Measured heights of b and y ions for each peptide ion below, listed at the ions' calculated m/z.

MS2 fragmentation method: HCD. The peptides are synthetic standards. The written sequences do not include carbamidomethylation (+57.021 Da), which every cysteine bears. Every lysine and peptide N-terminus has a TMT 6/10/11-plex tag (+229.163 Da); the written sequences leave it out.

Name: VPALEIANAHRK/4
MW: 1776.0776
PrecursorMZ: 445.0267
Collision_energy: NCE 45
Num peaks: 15
329.239 100 b1+
335.222 3 y3++
370.740 3 y4++
376.276 17 y1+
426.291 19 b2+
427.762 7 y5++
463.280 28 y6++
497.328 71 b3+
519.822 22 y7++
584.343 12 y8++
610.413 14 b4+
640.885 2 y9++
739.455 7 b5+
740.473 2 y4+
925.553 1 y6+

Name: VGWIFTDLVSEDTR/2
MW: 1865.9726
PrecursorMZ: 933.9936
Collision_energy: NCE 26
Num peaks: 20
175.119 2 y1+
276.167 38 y2+
329.239 7 b1+
386.260 2 b2+
391.194 2 y3+
572.339 5 b3+
607.268 2 y5+
685.423 6 b4+
819.421 11 y7+
832.492 2 b5+
933.540 100 b6+
1035.495 2 y9+
1048.567 10 b7+
1161.651 1 b8+
1182.564 5 y10+
1260.719 3 b9+
1295.648 3 y11+
1476.794 1 b11+
1538.749 5 y13+
1591.821 14 b12+

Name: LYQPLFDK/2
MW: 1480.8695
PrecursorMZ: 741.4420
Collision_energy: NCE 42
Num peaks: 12
343.254 70 b1+
376.276 100 y1+
491.303 13 y2+
506.318 39 b2+
634.376 39 b3+
638.371 21 y3+
731.429 2 b4+
751.455 6 y4+
844.513 5 b5+
848.508 33 y5+
1106.608 4 b7+
1139.630 3 y7+

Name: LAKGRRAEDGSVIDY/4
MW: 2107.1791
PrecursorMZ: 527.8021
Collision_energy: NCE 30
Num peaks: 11
182.081 33 y1+
297.108 29 y2+
447.622 2 b8+++
485.965 23 b9+++
504.972 1 b10+++
533.983 22 b11+++
567.005 78 b12+++
604.700 49 b13+++
643.042 100 b14+++
800.470 2 b11++
850.004 7 b12++